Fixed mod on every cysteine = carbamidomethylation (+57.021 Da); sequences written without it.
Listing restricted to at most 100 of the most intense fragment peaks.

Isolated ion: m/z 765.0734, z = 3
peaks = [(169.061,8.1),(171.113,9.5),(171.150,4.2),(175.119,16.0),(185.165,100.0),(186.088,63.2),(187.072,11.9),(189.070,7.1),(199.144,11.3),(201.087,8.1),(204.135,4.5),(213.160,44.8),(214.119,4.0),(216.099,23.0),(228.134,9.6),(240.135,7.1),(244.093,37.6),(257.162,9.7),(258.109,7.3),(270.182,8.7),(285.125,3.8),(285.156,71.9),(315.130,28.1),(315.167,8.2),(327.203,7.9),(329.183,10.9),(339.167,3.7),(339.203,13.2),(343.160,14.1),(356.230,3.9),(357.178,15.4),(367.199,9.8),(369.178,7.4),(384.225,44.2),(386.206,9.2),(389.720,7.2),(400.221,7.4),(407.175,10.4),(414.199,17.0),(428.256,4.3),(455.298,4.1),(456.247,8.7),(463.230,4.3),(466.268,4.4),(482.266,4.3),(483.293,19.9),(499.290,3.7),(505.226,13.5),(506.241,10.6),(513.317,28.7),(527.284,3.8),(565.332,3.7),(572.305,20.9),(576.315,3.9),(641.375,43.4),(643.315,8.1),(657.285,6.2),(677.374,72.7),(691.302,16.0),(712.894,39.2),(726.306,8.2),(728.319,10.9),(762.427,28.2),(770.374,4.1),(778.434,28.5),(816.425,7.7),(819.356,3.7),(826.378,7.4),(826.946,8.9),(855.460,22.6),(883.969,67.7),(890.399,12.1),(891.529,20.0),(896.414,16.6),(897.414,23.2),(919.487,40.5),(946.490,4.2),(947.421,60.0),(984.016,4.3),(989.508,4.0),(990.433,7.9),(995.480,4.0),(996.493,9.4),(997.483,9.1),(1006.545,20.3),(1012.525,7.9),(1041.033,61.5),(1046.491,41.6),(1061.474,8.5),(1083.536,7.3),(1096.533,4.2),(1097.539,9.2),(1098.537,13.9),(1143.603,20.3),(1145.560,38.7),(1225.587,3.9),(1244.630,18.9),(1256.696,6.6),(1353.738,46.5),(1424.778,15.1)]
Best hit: VLGGEAGGEVAPIHDLHGAPAGLR
Match confidence: 99%
PTMs: none
Calculated monoisotopic mass: 2292.1975 Da
Precursor error: +0.4 ppm
Explained intensity: 56%
Backbone bonds with an ion: 17 of 23
Protein's organism: Paracoccus denitrificans
Residues the ladder does not order: V1-L2, D15-L16, G18-A19, P20-L23
Fragment matches:
a2	185.165
y13²⁺	677.374
y18²⁺	883.969
y22²⁺	1041.033
y13	1353.738
b2	213.160
y7	641.375
y19²⁺	919.487
y14²⁺	712.894
internal GGE	244.093
y5	513.317
y8	778.434
y15²⁺	762.427
internal GGEA	315.130
y17²⁺	855.460
y11²⁺	572.305
y10	1006.545
y11	1143.603
y1	175.119
internal LGGE	357.178
y14	1424.778
internal GGEV	343.160
internal PAGL	339.203
internal GE	187.072
y5²⁺	257.162
internal LGG	228.134
internal LG	171.113
y16²⁺	826.946
b5	456.247
b3	270.182
internal GE-H2O	169.061
internal EA	201.087
y21²⁺	1012.525
b4	327.203
internal GEA	258.109
y8²⁺	389.720
internal APA	240.135
y12	1256.696
internal PIHD	463.230
y20²⁺	984.016
b9	770.374
internal PIHDL	576.315
b6	527.284
a6	499.290
Likely co-fragmented peptide: ANVVVVGAQWGDEGK (2+), giving b2 186.088, y2 204.135, b3 285.156, b4 384.225, b5 483.293, y5 505.226, y6 691.302, y8 890.399, y9 947.421, y10 1046.491, y11 1145.560, y12 1244.630

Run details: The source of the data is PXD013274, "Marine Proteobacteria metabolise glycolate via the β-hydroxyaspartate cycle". The biological source of the sample is Paracoccus denitrificans PD1222. Sample conditions: strain: PD1222; material: cells; time: mid-exponential phase; extract: SDS lysate, tryptic peptides (SP3). Proteolysis: trypsin. Measured on Q Exactive.